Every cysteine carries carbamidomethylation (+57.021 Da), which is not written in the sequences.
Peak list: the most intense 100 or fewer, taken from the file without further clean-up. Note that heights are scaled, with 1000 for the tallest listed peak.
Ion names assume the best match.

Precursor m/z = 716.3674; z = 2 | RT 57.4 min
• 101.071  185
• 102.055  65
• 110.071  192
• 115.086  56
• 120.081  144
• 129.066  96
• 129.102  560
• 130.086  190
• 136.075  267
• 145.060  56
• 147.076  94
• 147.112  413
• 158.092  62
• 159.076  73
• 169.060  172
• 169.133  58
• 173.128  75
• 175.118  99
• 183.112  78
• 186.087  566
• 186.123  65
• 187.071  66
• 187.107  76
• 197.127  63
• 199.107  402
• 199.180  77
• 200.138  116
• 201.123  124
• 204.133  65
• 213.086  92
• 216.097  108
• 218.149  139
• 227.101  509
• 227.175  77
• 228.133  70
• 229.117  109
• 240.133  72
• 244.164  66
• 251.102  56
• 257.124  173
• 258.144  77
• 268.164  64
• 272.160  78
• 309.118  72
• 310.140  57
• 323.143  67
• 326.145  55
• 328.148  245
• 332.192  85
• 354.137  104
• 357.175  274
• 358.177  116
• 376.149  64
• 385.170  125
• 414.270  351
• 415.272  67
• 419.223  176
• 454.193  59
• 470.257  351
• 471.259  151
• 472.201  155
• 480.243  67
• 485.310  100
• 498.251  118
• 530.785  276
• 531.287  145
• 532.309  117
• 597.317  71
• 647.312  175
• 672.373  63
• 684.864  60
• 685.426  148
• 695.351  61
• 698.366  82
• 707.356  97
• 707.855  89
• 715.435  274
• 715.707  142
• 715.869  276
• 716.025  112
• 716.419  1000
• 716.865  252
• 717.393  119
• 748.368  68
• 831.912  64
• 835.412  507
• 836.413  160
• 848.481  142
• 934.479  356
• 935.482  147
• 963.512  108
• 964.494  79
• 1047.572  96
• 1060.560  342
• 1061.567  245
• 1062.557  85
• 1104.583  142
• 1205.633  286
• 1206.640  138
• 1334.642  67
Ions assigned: 147.112 y1; 332.192 y3; 419.223 y4; 532.309 y5; 835.412 y8; 934.479 y9; 1047.572 y10; 1104.583 y11; 1205.633 y12; 227.101 b2; 328.148 b3; 385.170 b4; 498.251 b5; 597.317 b6; 129.102 y1-H2O; 130.086 y1-NH3; 258.144 y2-NH3; 310.140 b3-H2O; 480.243 b5-H2O; 199.107 a2; 357.175 a4; 470.257 a5; 707.356 p-H2O++; 272.160 internal TGL; 101.071 imm(Q); 102.055 imm(E); 358.177 a4 isotope; 471.259 a5 isotope; 707.855 p-H2O++ isotope; 836.413 y8 isotope; 935.482 y9 isotope; 1206.640 y12 isotope
Best hit: PETGLVSTDLSGQK (99%)
Calculated mass: 1430.7253 Da; Mass error: -3.5 ppm; Bond coverage: 9 of 13; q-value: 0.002; Neutral mass: 1430.720 Da

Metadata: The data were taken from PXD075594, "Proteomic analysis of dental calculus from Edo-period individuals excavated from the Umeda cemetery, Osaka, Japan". The sample: organism: Homo sapiens; material: dental calculus (archaeological). Digestion was done with trypsin. Note that the data were acquired on Q Exactive Plus with HCD fragmentation.